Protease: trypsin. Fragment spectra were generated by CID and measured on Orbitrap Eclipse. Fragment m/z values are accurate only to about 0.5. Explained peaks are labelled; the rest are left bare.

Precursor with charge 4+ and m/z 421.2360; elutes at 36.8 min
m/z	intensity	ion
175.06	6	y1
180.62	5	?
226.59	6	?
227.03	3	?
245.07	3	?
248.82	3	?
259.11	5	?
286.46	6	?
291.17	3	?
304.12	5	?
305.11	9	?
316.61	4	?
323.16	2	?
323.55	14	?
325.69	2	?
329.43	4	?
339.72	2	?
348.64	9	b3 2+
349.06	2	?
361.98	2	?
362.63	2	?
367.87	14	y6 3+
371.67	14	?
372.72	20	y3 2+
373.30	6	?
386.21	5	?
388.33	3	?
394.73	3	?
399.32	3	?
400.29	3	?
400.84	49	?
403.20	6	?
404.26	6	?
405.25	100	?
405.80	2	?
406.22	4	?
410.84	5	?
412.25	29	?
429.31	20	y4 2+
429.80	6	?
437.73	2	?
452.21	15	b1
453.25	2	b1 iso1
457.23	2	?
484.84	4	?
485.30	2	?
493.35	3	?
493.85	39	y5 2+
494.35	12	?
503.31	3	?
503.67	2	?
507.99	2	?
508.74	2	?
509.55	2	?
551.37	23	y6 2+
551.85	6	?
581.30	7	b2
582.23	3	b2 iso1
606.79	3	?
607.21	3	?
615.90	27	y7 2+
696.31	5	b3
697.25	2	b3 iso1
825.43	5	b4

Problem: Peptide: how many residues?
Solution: 8 amino acid residues.

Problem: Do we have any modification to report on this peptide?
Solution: Yes, it has a TMTpro tag on the N-terminus, oxidation on M1 and a TMTpro tag on K7.

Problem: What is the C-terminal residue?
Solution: R, that is, arginine.

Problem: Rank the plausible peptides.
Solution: [TMTpro]-M[Oxidation]EDELHK[TMTpro]R (0.99)

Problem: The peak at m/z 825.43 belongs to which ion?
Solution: Assignment for m/z 825.43: b4, i.e. the first 4 residues (MEDE), charge 1+.

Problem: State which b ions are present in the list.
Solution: b1, b2, b3 and b4.

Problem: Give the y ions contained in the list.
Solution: y1, y3, y4, y5, y6 and y7.